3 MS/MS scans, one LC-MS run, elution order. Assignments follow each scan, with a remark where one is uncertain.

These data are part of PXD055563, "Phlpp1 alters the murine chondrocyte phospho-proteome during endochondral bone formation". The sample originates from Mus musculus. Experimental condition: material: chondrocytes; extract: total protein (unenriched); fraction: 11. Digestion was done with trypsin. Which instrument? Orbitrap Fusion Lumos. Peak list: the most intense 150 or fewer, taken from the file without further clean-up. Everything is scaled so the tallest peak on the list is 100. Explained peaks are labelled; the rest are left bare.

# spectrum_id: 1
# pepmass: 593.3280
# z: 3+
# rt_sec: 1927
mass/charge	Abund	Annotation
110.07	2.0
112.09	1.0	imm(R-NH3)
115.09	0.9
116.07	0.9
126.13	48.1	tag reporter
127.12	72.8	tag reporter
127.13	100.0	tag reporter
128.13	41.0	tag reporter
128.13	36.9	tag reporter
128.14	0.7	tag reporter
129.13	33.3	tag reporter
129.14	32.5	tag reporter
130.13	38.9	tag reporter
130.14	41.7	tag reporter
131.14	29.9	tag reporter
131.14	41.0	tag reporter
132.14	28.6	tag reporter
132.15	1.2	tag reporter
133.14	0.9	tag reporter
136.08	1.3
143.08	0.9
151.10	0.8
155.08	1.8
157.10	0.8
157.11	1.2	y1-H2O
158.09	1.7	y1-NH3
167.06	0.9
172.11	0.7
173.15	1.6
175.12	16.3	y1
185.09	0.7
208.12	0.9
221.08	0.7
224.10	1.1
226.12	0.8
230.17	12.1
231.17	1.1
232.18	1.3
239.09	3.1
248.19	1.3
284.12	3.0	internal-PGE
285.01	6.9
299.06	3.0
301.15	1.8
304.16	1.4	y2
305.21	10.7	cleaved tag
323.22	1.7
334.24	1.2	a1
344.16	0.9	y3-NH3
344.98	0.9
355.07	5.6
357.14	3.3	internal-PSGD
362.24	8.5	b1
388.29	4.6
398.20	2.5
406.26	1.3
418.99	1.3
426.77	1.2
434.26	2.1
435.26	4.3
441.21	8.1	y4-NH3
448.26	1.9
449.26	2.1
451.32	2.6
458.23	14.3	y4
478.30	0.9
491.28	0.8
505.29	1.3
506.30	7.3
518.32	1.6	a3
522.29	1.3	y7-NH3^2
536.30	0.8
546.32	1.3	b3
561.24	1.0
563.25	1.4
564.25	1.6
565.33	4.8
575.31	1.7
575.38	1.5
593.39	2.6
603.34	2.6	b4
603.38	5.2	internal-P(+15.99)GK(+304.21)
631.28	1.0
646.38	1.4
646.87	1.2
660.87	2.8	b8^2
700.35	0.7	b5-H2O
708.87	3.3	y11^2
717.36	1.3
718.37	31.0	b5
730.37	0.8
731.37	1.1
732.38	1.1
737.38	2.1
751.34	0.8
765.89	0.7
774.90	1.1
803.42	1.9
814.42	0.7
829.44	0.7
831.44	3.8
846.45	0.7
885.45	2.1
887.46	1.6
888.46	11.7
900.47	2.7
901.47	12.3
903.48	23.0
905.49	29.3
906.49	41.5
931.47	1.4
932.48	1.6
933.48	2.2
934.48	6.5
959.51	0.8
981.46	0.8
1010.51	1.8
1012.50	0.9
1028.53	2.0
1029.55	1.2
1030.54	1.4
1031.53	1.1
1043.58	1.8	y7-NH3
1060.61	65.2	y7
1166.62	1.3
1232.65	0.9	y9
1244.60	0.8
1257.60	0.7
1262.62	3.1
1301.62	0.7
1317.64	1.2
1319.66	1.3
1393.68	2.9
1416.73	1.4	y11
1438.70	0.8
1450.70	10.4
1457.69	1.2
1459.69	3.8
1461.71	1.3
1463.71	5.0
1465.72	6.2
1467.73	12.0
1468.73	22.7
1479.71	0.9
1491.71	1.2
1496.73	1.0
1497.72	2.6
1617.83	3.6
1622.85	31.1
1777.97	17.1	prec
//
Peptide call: (+304.21)-GPSGDP(+15.99)GK(+304.21)PGER
Reliability: 0.75

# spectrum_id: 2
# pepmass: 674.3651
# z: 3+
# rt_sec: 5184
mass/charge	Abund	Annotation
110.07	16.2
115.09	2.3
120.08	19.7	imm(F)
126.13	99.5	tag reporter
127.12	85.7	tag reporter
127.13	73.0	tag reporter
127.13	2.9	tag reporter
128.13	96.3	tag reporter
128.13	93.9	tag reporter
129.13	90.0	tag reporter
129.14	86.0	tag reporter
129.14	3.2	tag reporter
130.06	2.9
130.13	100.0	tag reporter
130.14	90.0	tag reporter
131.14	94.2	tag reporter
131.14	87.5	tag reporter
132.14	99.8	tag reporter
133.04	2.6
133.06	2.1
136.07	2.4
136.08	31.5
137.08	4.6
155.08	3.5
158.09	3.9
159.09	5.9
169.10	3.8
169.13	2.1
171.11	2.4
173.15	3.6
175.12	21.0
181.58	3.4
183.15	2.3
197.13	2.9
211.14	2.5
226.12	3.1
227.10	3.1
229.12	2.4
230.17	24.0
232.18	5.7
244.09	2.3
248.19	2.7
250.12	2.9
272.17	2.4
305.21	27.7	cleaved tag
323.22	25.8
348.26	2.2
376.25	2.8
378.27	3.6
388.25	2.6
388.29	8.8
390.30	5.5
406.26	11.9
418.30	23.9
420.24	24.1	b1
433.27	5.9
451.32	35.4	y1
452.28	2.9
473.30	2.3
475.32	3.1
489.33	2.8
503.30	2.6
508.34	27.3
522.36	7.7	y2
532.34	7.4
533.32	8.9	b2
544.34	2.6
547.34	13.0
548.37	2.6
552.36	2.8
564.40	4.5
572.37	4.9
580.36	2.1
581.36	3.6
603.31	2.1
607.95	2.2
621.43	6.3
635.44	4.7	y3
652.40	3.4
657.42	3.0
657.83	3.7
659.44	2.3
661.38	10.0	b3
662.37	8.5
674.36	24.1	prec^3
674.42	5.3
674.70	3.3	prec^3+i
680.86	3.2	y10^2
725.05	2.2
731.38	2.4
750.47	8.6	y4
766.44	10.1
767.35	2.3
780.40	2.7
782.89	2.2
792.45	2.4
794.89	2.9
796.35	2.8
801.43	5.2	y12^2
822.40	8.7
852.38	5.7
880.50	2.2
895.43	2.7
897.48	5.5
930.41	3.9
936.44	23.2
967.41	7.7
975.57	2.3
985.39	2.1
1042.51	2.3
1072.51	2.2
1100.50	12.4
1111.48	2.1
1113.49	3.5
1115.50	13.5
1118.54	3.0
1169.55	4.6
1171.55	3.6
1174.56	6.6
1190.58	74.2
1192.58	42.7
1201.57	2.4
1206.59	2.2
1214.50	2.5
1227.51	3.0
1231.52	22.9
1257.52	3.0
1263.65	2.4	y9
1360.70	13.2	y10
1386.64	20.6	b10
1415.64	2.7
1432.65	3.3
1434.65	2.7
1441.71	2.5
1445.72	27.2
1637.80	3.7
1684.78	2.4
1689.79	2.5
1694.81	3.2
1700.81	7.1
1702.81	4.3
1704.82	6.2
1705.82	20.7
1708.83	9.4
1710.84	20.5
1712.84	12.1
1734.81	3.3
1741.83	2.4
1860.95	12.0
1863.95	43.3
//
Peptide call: (+304.21)-DIQPAFSADDIAK(+304.21) + a sodium ion in place of a proton (+21.982 Da) (site open)
Reliability: 0.90

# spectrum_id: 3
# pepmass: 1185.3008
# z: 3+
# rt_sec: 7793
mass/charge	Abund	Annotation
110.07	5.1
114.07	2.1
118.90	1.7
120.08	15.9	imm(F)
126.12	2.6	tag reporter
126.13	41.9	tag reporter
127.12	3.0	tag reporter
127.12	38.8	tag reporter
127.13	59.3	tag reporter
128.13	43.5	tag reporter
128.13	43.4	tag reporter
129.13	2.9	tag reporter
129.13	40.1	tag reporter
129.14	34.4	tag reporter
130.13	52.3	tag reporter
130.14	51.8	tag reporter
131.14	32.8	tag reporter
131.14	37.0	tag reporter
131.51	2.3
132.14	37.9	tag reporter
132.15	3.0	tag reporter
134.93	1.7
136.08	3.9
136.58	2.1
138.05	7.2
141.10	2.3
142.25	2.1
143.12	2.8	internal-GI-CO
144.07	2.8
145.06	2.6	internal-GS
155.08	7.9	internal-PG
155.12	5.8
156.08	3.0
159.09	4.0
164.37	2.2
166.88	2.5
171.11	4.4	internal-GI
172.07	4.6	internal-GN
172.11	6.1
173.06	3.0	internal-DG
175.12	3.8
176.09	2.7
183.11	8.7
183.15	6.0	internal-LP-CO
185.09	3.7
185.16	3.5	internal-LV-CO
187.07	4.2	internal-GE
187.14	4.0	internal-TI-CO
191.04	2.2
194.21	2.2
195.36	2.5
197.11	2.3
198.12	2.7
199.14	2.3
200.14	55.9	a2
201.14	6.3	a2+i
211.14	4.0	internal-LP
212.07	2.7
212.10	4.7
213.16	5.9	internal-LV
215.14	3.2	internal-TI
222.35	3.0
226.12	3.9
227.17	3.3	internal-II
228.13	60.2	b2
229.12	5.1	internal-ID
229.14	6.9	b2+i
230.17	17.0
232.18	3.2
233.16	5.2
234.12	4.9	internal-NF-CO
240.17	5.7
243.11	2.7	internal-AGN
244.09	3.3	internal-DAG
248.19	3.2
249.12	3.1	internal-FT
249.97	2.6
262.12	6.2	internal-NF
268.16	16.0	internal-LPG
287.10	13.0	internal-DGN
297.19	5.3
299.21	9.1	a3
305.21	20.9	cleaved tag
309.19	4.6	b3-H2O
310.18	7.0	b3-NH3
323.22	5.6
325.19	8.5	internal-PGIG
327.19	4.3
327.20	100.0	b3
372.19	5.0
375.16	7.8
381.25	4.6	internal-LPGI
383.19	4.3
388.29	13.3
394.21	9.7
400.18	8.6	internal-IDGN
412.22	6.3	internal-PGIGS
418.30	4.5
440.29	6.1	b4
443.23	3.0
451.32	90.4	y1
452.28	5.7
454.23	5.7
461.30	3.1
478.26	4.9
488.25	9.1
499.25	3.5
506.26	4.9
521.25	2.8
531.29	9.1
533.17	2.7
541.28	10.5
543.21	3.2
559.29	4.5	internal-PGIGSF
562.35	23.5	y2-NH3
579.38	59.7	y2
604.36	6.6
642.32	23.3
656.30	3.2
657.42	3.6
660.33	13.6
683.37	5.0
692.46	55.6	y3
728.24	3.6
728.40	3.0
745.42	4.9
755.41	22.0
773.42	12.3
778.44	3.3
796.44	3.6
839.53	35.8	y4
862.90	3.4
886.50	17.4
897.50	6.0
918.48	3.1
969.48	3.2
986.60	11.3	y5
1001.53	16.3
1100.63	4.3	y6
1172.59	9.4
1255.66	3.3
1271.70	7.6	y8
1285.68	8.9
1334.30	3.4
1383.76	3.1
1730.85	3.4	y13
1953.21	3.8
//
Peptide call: NLVLPGIGSFTIIDGNLVSGEDAGNNFFLQK(+304.21)
Reliability: 0.90
Formula: C155[13C]7H254N38[15N]2O49
Backbone bonds with an ion: 11 of 30
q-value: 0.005